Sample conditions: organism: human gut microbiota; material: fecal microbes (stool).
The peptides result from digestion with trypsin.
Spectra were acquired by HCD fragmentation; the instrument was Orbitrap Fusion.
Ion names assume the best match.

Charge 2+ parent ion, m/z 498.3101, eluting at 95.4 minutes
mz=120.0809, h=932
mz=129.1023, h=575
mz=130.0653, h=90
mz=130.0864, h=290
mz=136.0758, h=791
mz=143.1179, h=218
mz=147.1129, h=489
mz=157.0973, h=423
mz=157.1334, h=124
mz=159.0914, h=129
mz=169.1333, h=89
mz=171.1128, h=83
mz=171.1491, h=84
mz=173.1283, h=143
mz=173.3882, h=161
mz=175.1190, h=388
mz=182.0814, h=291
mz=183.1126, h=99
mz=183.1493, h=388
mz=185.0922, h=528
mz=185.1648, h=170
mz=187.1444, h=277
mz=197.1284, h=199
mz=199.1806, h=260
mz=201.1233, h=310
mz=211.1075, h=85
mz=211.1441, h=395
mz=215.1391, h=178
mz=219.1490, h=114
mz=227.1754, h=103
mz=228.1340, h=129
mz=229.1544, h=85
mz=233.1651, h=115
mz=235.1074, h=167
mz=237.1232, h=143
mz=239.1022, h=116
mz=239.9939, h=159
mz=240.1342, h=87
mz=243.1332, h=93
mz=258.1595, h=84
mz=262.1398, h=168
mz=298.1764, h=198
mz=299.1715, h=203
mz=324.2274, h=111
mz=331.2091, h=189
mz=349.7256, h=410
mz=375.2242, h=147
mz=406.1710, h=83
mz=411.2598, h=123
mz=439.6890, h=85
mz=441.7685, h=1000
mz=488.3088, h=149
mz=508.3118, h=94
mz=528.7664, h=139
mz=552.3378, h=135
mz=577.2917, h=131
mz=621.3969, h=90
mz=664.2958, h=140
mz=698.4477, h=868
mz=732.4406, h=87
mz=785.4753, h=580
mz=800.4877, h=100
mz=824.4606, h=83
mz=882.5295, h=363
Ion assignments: {"441.7685": "y8(2+)", "698.4477": "y6", "785.4753": "y7", "129.1023": "y1-H2O", "147.1129": "y1", "349.7256": "y6(2+)", "211.1441": "b2", "183.1493": "a2", "882.5295": "y8", "130.0864": "y1-NH3", "298.1764": "b3", "262.1398": "y2", "488.3088": "y4", "375.2242": "y3", "552.3378": "PLLID internal", "411.2598": "SPLL internal", "324.2274": "PLL internal", "508.3118": "b5", "621.3969": "b6"}
Interpretation: LPSPLLIDK
Estimated probability: 99%
PTMs: none
Precursor error: -0.6 ppm
Share of listed intensity explained: 43%
Backbone bonds with an ion: 7 of 8
Observed mass: 994.606 Da
Residues whose order the peaks leave open: P4-L5